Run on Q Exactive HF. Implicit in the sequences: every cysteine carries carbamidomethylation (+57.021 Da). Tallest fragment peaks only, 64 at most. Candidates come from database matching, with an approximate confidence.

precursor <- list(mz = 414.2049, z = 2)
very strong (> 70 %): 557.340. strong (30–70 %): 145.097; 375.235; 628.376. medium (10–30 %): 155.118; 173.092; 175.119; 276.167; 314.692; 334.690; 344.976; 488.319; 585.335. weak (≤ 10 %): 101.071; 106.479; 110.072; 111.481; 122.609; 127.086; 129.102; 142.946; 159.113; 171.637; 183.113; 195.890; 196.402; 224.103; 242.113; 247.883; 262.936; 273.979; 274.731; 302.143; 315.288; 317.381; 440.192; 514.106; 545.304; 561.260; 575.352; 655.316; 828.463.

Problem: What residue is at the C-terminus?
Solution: Arginine, symbol R.

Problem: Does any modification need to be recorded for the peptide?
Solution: Yes, the peptide is modified: phosphorylation on S3.

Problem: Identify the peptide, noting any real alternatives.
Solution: TAS(ph)LVTR
Estimated confidence: 99%
Competing matches: none in contention

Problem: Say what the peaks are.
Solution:
145.097: a(2)
173.092: b(2)
175.119: y(1)
242.113: b(3)-H3PO4
276.167: y(2)
314.692: y(6)-H3PO4²⁺
375.235: y(3)
488.319: y(4)
557.340: y(5)-H3PO4
628.376: y(6)-H3PO4
655.316: y(5)

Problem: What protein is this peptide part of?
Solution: Serine/threonine-protein kinase TAO1 (TAOK1, Q7L7X3), residues 443 to 449.